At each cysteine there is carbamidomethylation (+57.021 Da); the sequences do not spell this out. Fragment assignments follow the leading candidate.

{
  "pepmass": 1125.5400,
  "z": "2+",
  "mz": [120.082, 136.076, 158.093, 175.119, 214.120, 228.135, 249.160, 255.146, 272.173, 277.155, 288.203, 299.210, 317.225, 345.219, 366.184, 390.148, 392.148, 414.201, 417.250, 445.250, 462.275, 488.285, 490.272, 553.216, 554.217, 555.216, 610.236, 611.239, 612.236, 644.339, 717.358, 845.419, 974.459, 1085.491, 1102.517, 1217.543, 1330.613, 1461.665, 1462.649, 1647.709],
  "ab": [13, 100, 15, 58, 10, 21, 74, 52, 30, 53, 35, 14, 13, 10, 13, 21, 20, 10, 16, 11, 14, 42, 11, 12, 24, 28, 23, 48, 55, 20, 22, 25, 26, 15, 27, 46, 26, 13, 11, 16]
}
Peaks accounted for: 136.076 (imm(Y)); 158.093 (y1-NH3); 175.119 (y1); 214.120 (internal-VGG); 228.135 (internal-GGL); 249.160 (a2); 277.155 (b2); 288.203 (y2); 417.250 (y3); 462.275 (a5); 488.285 (y4); 490.272 (b5); 717.358 (y6); 845.419 (y7); 974.459 (y8); 1085.491 (y9-NH3); 1102.517 (y9); 1217.543 (y10); 1330.613 (y11); 1461.665 (y12); 1647.709 (y14)
Putative peptide: LYVGGLGEMIDQEQNDAEIR
Assignment confidence: 99%
Not ruled out: none
Elemental formula: C95H152N26O35S; Calculated monoisotopic mass: 2249.0634 Da; Precursor error: +0.9 ppm; Explained intensity: 61%; Bonds covered: 14 of 19; Species: Neurospora crassa; Observed mass: 2249.065 Da

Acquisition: Organism: Neurospora crassa. The sample: strain: FGSC 2489; genotype: wild type; medium: Vogel's salts, pre-grown on 2% sucrose; treatment: D-xylose; dose: 2 mM; time: 2 minute. Peptides were produced with trypsin as the protease. MS used: Q Exactive.